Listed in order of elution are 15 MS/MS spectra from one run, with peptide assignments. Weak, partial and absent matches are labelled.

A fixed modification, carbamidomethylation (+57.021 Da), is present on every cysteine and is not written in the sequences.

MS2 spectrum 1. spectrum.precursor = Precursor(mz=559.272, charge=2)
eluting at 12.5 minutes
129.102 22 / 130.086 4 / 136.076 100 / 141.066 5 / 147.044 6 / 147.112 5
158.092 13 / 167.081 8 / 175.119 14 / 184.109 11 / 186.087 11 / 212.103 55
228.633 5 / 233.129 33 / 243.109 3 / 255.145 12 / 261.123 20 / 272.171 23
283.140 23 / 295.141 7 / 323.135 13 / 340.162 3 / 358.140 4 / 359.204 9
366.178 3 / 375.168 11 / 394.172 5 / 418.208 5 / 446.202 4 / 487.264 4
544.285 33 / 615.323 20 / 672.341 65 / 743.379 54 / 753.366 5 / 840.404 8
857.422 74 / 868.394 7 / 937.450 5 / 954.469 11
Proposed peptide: YPNAGAGQSPR - confident, 99%
Annotated peaks:
m/z 136.076: Imm-Y
m/z 857.422: y9
m/z 672.341: y7
m/z 212.103: internal PN
m/z 743.379: y8
m/z 233.129: a2
m/z 544.285: y5
m/z 272.171: y2
m/z 283.140: internal PNA
m/z 261.123: b2
m/z 615.323: y6
m/z 175.119: y1
m/z 158.092: y1-17
m/z 255.145: y2-17
m/z 954.469: y10
m/z 375.168: b3
m/z 186.087: internal NA
m/z 184.109: internal PN-28
m/z 359.204: y3
m/z 840.404: y9-17
m/z 418.208: a4
m/z 937.450: y10-17
m/z 446.202: b4
m/z 358.140: b3-17
m/z 487.264: y4
m/z 340.162: internal PNAG
m/z 243.109: b2-18

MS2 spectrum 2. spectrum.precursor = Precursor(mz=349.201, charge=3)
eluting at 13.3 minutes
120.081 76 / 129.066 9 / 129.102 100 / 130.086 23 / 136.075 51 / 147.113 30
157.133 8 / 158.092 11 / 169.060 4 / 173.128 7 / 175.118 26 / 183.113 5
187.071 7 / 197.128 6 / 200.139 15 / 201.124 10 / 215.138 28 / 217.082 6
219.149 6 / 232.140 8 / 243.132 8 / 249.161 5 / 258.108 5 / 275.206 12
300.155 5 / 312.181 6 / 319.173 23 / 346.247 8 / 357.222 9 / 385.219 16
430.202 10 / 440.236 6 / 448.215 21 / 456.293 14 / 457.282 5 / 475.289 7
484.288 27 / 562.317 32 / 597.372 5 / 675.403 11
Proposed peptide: LEGALSEAKK - confident, 99%
Annotated peaks:
m/z 129.102: y1-18
m/z 562.317: y5
m/z 147.113: y1
m/z 215.138: a2
m/z 130.086: y1-17
m/z 275.206: y2
m/z 675.403: y6
m/z 346.247: y3
m/z 243.132: b2
m/z 475.289: y4
m/z 258.108: internal EGA
m/z 457.282: y4-18
m/z 300.155: b3

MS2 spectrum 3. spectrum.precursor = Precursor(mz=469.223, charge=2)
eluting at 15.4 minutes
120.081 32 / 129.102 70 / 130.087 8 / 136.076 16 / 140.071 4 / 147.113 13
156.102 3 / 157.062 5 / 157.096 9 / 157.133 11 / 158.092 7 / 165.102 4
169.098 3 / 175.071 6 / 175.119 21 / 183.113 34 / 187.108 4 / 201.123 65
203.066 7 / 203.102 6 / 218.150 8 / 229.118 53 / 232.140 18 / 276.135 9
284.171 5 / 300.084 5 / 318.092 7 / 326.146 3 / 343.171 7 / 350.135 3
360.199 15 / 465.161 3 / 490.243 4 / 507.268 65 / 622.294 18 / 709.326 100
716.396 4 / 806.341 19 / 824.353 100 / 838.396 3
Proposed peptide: IDSDFQGR - confident, 99%
Annotated peaks:
m/z 709.326: y6
m/z 824.353: y7
m/z 201.123: a2
m/z 507.268: y4
m/z 229.118: b2
m/z 120.081: Imm-F
m/z 175.119: y1
m/z 806.341: y7-18
m/z 622.294: y5
m/z 232.140: y2
m/z 360.199: y3
m/z 276.135: internal FQ
m/z 203.066: internal DS
m/z 343.171: y3-17
m/z 158.092: y1-17
m/z 318.092: internal DSD
m/z 175.071: internal DS-28
m/z 300.084: internal DSD-18
m/z 490.243: y4-17
m/z 350.135: internal SDF
m/z 465.161: internal DSDF

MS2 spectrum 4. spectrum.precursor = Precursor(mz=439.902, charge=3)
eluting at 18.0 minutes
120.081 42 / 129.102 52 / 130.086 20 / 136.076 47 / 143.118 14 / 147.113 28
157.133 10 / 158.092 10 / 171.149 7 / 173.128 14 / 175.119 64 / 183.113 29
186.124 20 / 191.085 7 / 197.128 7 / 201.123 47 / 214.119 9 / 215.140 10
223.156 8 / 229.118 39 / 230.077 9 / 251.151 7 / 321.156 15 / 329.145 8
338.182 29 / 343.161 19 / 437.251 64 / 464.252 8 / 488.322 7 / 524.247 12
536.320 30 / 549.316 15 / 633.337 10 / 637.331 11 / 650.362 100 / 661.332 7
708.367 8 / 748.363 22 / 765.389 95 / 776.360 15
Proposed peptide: KTEHSSVFNIR - tentative, 60% / something unlisted - tentative, 40%
Annotated peaks:
m/z 175.119: y1
m/z 120.081: Imm-F
m/z 549.316: y4
m/z 158.092: y1-17

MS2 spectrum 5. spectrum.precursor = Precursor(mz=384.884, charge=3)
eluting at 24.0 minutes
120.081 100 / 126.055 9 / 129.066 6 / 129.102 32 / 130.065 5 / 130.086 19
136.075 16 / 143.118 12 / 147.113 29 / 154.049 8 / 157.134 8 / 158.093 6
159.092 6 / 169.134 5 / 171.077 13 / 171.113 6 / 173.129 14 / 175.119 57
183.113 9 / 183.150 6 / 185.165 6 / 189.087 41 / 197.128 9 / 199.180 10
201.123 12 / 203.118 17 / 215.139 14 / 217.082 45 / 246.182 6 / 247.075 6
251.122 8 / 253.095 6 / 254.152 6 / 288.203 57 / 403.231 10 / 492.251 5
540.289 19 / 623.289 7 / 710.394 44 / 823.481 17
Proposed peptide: ISEIGLHDLR - confident, 99%
Annotated peaks:
m/z 288.203: y2
m/z 175.119: y1
m/z 710.394: y6
m/z 540.289: y4
m/z 823.481: y7
m/z 173.129: a2
m/z 201.123: b2
m/z 403.231: y3
m/z 183.113: b2-18
m/z 158.093: y1-17

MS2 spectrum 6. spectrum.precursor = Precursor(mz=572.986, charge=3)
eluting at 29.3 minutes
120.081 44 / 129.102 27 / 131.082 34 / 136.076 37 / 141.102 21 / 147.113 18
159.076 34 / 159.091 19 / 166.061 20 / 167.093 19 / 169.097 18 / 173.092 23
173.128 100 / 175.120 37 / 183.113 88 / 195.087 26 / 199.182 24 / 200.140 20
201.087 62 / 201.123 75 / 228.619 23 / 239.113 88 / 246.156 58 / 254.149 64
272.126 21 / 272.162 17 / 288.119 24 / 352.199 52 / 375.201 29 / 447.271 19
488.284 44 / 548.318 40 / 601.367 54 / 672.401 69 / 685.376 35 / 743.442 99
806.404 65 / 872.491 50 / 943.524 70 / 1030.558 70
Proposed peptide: THLPVHLLPASFQEK - fairly confident, 90%
Annotated peaks:
m/z 239.113: b2
m/z 806.404: y7
m/z 352.199: b3
m/z 120.081: Imm-F
m/z 548.318: b5
m/z 685.376: b6
m/z 129.102: y1-18
m/z 447.271: b8-18^2+
m/z 147.113: y1

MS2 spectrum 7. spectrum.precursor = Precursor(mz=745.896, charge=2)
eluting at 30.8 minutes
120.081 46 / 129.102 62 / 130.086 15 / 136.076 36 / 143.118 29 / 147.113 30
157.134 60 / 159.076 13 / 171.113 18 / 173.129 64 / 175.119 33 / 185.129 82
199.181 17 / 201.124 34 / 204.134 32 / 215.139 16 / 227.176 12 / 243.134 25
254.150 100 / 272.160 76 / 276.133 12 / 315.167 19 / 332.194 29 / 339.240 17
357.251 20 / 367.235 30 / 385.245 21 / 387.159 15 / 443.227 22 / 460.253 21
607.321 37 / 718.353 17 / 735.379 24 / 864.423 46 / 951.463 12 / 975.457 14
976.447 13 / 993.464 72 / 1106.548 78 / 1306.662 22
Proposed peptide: IASILEEQFQQGK - confident, 99%
Annotated peaks:
m/z 254.150: b3-18
m/z 185.129: b2
m/z 1106.548: y9
m/z 272.160: b3
m/z 993.464: y8
m/z 173.129: internal SI-28
m/z 129.102: y1-18
m/z 157.134: a2
m/z 120.081: Imm-F
m/z 864.423: y7
m/z 607.321: y5
m/z 201.124: internal SI
m/z 204.134: y2
m/z 147.113: y1
m/z 367.235: b4-18
m/z 332.194: y3
m/z 243.134: internal LE
m/z 735.379: y6
m/z 443.227: y4-17
m/z 1306.662: y11
m/z 385.245: b4
m/z 460.253: y4
m/z 357.251: a4
m/z 315.167: y3-17
m/z 199.181: internal IL-28
m/z 718.353: y6-17
m/z 215.139: internal LE-28
m/z 130.086: y1-17
m/z 975.457: y8-18
m/z 159.076: internal AS
m/z 976.447: y8-17
m/z 276.133: internal QF
m/z 227.176: internal IL

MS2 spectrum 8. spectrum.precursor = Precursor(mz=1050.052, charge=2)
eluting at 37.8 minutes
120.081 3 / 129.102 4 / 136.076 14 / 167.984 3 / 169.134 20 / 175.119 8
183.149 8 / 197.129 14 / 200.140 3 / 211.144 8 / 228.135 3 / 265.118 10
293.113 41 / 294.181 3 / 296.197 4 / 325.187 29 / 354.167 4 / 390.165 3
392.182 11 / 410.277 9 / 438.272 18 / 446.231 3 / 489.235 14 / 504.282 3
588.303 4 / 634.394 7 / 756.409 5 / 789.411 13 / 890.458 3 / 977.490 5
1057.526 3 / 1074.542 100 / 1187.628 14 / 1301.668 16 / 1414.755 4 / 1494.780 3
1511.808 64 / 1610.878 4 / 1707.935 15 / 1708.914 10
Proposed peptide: YEVPVPLNLPSTPTSSIER - confident, 99%
Annotated peaks:
m/z 1074.542: y10
m/z 1511.808: y14
m/z 293.113: b2
m/z 325.187: internal PLN
m/z 169.134: internal VP-28
m/z 438.272: internal PLNL
m/z 1301.668: y12
m/z 1707.935: y16
m/z 197.129: internal VP
m/z 136.076: Imm-Y
m/z 489.235: b4
m/z 1187.628: y11
m/z 789.411: y7
m/z 392.182: b3
m/z 265.118: a2
m/z 183.149: internal PL-28
m/z 175.119: y1
m/z 211.144: internal PL
m/z 634.394: internal PVPLNL
m/z 977.490: y9
m/z 756.409: y14^2+
m/z 1414.755: y13
m/z 588.303: b5
m/z 296.197: internal VPV
m/z 1610.878: y15
m/z 504.282: y4
m/z 228.135: internal LN
m/z 890.458: y8
m/z 200.140: internal LN-28
m/z 294.181: internal PVP
m/z 1494.780: y14-17
m/z 1057.526: y10-17

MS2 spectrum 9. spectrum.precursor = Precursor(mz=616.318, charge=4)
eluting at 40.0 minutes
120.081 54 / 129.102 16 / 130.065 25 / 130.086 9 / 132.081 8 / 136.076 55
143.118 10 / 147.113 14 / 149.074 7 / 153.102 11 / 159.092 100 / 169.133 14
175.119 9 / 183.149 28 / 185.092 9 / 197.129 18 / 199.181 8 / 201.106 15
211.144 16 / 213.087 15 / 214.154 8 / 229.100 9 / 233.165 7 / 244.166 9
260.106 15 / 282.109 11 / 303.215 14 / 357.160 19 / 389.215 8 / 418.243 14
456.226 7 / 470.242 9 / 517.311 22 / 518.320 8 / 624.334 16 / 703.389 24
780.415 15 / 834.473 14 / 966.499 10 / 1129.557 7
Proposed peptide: RHPFLEWYIPDSSPLGYSGLK - fairly confident, 90%
Annotated peaks:
m/z 159.092: Imm-W
m/z 136.076: Imm-Y
m/z 120.081: Imm-F
m/z 183.149: internal IP-28
m/z 129.102: y1-18
m/z 211.144: internal IP
m/z 624.334: y6
m/z 780.415: b6
m/z 213.087: internal PD
m/z 147.113: y1
m/z 834.473: y8
m/z 966.499: b7
m/z 185.092: internal SP
m/z 130.086: y1-17
m/z 1129.557: b8

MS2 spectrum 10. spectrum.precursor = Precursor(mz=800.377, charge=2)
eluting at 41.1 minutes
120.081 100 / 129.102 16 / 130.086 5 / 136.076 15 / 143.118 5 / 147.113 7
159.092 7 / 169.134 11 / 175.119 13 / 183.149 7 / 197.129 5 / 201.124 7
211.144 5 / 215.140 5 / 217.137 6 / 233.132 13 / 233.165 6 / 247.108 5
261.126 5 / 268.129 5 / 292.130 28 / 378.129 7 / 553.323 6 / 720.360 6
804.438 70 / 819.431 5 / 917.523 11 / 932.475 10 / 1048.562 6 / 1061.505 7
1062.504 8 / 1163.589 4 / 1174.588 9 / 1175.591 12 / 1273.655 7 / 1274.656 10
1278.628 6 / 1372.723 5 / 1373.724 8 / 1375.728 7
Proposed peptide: SSFDDMLPGTNFLR - fairly confident, 90%
Annotated peaks:
m/z 120.081: Imm-F
m/z 804.438: y7
m/z 175.119: y1
m/z 917.523: y8
m/z 183.149: internal LP-28
m/z 378.129: internal FDD
m/z 1048.562: y9
m/z 1278.628: y11
m/z 211.144: internal LP
m/z 1163.589: y10

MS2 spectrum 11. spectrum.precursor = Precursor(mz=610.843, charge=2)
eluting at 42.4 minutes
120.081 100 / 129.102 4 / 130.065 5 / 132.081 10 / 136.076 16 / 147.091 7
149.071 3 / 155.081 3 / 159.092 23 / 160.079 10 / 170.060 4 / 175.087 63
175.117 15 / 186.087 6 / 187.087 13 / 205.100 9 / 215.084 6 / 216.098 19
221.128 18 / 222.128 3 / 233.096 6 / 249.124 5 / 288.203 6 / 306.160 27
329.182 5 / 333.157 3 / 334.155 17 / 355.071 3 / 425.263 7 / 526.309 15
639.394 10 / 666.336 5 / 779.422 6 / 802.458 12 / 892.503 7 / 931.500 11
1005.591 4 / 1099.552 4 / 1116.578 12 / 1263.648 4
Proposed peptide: SQILISAWFR - confident, 99%
Annotated peaks:
m/z 120.081: Imm-F
m/z 159.092: Imm-W
m/z 216.098: b2
m/z 175.117: y1
m/z 892.503: y7
m/z 779.422: y6
m/z 329.182: b3
m/z 666.336: y5
m/z 1005.591: y8
Probable second peptide in the scan: FWMTFGQEYLTHLR, charge 3, m/z 610.30; its peaks: y2 288.203, b2 334.155, y3 425.263, y4 526.309, y5 639.394, y6 802.458, y7 931.500, y9 1116.578, y10 1263.648

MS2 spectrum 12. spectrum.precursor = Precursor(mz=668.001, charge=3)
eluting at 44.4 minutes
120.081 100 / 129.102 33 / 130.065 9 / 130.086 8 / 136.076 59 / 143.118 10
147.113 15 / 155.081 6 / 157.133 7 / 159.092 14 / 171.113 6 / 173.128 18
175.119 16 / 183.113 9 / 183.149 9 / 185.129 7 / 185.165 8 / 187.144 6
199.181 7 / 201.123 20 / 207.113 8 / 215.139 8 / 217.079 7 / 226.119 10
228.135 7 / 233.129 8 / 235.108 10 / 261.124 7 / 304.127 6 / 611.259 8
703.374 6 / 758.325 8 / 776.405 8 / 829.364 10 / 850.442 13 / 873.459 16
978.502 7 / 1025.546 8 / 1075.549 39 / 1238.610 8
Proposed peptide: LSESFSLYPQFMFHLR - fairly confident, 90%
Annotated peaks:
m/z 120.081: Imm-F
m/z 136.076: Imm-Y
m/z 1075.549: y8
m/z 201.123: b2
m/z 173.128: a2
m/z 175.119: y1
m/z 850.442: y6
m/z 226.119: internal PQ
m/z 235.108: internal SF
m/z 183.113: b2-18
m/z 1238.610: y9
m/z 207.113: internal SF-28
m/z 233.129: internal YP-28
m/z 261.124: internal YP
m/z 978.502: y7
m/z 703.374: y5

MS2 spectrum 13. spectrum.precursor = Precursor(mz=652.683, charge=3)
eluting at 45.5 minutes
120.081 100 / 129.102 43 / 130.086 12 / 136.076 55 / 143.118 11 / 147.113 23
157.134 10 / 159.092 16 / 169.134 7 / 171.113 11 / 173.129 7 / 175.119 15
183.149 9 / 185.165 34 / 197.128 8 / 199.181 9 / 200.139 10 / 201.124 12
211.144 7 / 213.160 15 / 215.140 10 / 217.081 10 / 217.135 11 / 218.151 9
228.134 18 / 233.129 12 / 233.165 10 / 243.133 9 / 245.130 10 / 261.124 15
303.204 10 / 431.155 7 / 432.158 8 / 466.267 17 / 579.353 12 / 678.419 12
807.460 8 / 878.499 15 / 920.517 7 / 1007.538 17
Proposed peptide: LVSEFPYIEAEVIYGVK - confident, 99%
Annotated peaks:
m/z 120.081: Imm-F
m/z 136.076: Imm-Y
m/z 129.102: y1-18
m/z 185.165: a2
m/z 147.113: y1
m/z 466.267: y4
m/z 1007.538: y9
m/z 878.499: y8
m/z 261.124: internal PY
m/z 213.160: b2
m/z 130.086: y1-17
m/z 233.129: internal PY-28
m/z 579.353: y5
m/z 678.419: y6
m/z 217.135: internal FP-28
m/z 303.204: y3
m/z 215.140: internal IE-28
m/z 217.081: internal SE
m/z 245.130: internal FP
m/z 243.133: internal IE
m/z 807.460: y7

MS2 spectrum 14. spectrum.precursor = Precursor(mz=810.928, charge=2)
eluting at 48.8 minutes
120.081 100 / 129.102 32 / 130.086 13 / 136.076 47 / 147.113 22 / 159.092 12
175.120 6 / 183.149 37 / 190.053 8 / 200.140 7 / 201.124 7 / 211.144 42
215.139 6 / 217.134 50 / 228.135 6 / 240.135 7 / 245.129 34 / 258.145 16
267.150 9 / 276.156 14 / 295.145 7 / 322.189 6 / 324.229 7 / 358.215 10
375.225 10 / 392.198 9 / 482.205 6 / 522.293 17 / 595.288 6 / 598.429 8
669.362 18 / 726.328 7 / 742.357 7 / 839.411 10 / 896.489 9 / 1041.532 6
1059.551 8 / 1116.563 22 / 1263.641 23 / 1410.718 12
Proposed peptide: LPFFGYNIFFVEK - confident, 99%
Annotated peaks:
m/z 120.081: Imm-F
m/z 217.134: internal PF-28
m/z 136.076: Imm-Y
m/z 211.144: b2
m/z 183.149: a2
m/z 245.129: internal PF
m/z 129.102: y1-18
m/z 1263.641: y10
m/z 147.113: y1
m/z 669.362: y5
m/z 522.293: y4
m/z 258.145: y2-18
m/z 276.156: y2
m/z 130.086: y1-17
m/z 1410.718: y11
m/z 839.411: b7
m/z 375.225: y3
m/z 358.215: b3
m/z 267.150: internal FF-28
m/z 392.198: internal PFF
m/z 896.489: y7
m/z 1059.551: y8
m/z 200.140: internal NI-28
m/z 295.145: internal FF
m/z 726.328: internal PFFGYN
m/z 482.205: internal FGYN
m/z 228.135: internal NI

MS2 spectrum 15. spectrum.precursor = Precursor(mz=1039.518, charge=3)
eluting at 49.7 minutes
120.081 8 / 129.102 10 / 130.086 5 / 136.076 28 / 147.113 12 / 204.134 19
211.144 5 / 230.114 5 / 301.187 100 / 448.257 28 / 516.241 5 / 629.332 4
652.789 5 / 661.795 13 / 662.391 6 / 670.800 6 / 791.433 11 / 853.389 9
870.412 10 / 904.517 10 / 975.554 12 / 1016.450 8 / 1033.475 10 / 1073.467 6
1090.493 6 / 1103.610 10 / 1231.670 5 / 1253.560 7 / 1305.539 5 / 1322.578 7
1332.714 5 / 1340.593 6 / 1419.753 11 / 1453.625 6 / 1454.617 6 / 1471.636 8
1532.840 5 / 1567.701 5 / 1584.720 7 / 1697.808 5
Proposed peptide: QYDVHNLYGYSMILSTQQAIETLFPGK - confident, 99%
Annotated peaks:
m/z 301.187: y3
m/z 136.076: Imm-Y
m/z 448.257: y4
m/z 204.134: y2
m/z 661.795: b11-18^2+
m/z 147.113: y1
m/z 975.554: y9
m/z 791.433: y7
m/z 1419.753: y13
m/z 1033.475: b8
m/z 129.102: y1-18
m/z 1103.610: y10
m/z 904.517: y8
m/z 870.412: b7
m/z 853.389: b7-17
m/z 1016.450: b8-17
m/z 1471.636: b12
m/z 120.081: Imm-F
m/z 1253.560: b10
m/z 1584.720: b13
m/z 1322.578: b11-18
m/z 670.800: b11^2+
m/z 1340.593: b11
m/z 1454.617: b12-17
m/z 1090.493: b9
m/z 1453.625: b12-18
m/z 662.391: y6
m/z 1073.467: b9-17
m/z 1231.670: y11
m/z 1532.840: y14
m/z 1332.714: y12
m/z 230.114: internal TQ
m/z 1697.808: b14
m/z 130.086: y1-17
m/z 1567.701: b13-17

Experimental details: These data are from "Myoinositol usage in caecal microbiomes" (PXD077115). Biological source: Gallus gallus. The study asks how gut bacteria of laying hens use myo-inositol, using anaerobic enrichment cultures from ileal and caecal digesta of three hens grown in minimal medium without myo-inositol, with unlabelled myo-inositol or with 13C-labelled myo-inositol. Cultures were sampled over a 36 h time course for metaproteomics with protein stable-isotope probing and 13C-NMR metabolomics. Sample details: material: enrichment culture cell pellet from caecal digesta; treatment: 13C-labelled myo-inositol, 1 mM; dose: 1 mM; time: 8 hour incubation; medium: anaerobic minimal medium, 39 °C. Digestion protease: trypsin. Spectra were recorded on Q Exactive HF using HCD fragmentation.